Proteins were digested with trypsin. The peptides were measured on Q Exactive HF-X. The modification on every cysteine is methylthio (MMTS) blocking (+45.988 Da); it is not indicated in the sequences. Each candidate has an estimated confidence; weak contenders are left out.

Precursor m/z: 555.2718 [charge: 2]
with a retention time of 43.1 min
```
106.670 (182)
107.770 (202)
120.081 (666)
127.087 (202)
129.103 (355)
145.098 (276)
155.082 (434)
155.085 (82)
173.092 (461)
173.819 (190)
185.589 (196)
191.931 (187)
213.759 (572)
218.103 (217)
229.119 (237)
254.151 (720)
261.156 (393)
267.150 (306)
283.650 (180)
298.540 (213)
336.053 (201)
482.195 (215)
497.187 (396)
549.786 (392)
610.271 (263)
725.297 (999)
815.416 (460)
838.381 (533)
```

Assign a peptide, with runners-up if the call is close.
ATVLDLSCNK (confident, 99%)

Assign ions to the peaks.
725.297,y6+
254.151,b3-H2O+
838.381,y7+
173.092,b2+
155.082,b2-H2O+
497.187,y4+
261.156,y2+
129.103,y1-H2O+
145.098,a2+
610.271,y5+
229.119,int(LD)